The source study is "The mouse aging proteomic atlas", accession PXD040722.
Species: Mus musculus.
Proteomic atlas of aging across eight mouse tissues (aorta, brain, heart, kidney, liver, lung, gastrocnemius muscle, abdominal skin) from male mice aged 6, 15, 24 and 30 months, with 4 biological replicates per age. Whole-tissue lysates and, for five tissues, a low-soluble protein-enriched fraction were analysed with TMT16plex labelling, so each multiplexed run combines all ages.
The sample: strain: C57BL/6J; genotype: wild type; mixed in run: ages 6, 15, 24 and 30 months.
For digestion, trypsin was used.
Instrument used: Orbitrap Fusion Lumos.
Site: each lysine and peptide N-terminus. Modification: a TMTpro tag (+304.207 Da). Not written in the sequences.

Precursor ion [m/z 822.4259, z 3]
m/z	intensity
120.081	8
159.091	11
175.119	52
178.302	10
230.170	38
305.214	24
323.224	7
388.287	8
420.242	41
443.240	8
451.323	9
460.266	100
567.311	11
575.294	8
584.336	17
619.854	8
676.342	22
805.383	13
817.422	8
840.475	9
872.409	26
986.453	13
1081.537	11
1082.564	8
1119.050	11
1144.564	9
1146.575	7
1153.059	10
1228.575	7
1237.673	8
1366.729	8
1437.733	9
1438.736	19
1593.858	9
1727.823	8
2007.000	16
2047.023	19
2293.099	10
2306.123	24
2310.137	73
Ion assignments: 175.119: y1 +R; 460.266: y3 +WV; 575.294: y4 +D; 676.342: y5 +T; 805.383: y6 +E; 1366.729: y8 +EK; 1593.858: y10 +NL; 420.242: b1 +D; 567.311: b2 +F; 872.409: b4 +W[+3.9949]D; 986.453: b5 +N; 1228.575: b7 +LE; 443.240: y3-NH3; 1081.537: b6-H2O; 120.081: Imm-F; 159.091: Imm-W; 305.214: cleaved tag
Likeliest peptide: DFW[+3.9949]DNLEKETDWVR 0.90
PTMs: oxidation to kynurenine on W3; Chemical formula: C99[13C]14H167N23[15N]4O34; Monoisotopic mass: 2464.2520 Da; Precursor error: +1.6 ppm; Explained intensity: 52%; Bonds covered: 11 of 13; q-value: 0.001; Protein match: Apolipoprotein A-I (Apoa1, Q00623); Organism: Mus musculus; Measured neutral mass: 2464.256 Da; Stretches of unproven order: W3-D4, W12-V13